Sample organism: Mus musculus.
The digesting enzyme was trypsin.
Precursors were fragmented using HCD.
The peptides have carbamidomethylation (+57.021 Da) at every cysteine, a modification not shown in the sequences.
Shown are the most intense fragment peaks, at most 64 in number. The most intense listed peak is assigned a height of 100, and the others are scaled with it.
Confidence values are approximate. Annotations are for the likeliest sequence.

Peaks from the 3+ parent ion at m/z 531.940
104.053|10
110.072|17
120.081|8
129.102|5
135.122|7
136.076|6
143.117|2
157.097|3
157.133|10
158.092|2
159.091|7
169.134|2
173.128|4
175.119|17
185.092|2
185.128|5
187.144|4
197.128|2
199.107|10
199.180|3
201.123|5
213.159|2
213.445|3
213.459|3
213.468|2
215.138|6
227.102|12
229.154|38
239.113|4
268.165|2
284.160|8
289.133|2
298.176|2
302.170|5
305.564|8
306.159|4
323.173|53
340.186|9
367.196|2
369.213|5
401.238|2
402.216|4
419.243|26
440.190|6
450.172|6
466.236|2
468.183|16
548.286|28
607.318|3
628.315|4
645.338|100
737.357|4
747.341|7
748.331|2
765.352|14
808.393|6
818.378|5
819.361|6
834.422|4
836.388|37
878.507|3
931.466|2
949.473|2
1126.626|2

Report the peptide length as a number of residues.
Length: 14 residues.

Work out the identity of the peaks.
175.119: y1
306.159: y2
419.243: y3
548.286: y4
645.338: y5
323.173: y5(2+)
1126.626: y10
468.183: b4
765.352: b7
836.388: b8
949.473: b9
158.092: y1-NH3
289.133: y2-NH3
402.216: y3-NH3
628.315: y5-NH3
450.172: b4-H2O
747.341: b7-H2O
748.331: b7-NH3
818.378: b8-H2O
819.361: b8-NH3
931.466: b9-H2O
466.236: b9-H2O(2+)
440.190: a4
737.357: a7
808.393: a8
157.097: int. PS-CO
157.133: int. LA-CO
173.128: int. SL-CO
185.092: int. PS
185.128: int. LA
199.107: int. PE-CO
201.123: int. SL
227.102: int. PE
239.113: int. TH
298.176: int. PSL
340.186: int. IPE
369.213: int. PSLA
104.053: imm M
110.072: imm H

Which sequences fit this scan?
NDTHPSLAIPELMR 99%

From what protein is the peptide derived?
Glycogen phosphorylase, muscle form (Pygm, Q9WUB3), residues 339 to 352 (other genes whose proteins hold it: 1).

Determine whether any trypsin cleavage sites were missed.
No site was missed.

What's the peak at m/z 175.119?
At m/z 175.119: y1, corresponding to the last residue (R), charge 1+.

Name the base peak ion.
Peak at m/z 645.338, assigned y5: the last 5 residues (PELMR), charge 1+.